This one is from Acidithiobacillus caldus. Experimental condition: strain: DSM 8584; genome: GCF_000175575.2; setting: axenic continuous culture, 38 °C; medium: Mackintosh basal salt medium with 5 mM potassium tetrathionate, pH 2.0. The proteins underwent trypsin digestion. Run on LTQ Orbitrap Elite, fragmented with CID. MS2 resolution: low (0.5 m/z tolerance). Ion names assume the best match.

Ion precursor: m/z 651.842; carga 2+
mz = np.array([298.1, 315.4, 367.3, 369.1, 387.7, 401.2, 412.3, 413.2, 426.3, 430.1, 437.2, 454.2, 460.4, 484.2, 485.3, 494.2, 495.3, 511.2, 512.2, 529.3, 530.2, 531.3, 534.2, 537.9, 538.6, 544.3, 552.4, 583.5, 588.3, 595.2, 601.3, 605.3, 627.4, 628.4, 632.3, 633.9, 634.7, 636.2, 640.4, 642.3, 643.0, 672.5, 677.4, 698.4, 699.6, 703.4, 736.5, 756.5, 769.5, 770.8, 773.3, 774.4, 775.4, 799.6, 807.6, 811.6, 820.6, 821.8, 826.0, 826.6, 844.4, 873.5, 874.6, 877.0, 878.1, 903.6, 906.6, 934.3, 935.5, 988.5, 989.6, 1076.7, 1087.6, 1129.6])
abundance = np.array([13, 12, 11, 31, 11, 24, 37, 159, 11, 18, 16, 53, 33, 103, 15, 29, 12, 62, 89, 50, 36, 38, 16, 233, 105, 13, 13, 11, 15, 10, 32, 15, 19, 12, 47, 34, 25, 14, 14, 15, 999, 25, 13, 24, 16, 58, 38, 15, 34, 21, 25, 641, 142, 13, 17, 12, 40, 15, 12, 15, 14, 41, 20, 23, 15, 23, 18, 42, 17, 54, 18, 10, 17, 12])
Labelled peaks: 643.0 (precursor-H2O++); 774.4 (y7); 413.2 (b4-NH3); 775.4 (y7 13C); 512.2 (b5-NH3); 511.2 (b5-H2O); 988.5 (y9); 873.5 (y8); 412.3 (b4-H2O); 401.2 (y4-NH3); 874.6 (y8 13C); 989.6 (y9 13C)
Leading candidate: QSVDVPMQTGIK 99%
Monoisotopic mass: 1301.6649 Da | Protein: ATP synthase subunit alpha (atpA, A0A1E7YX58) | Residues: 141-152 | Measured neutral mass: 1301.669 Da | Order not fixed by the main ion series: Q1-V3, P6-K12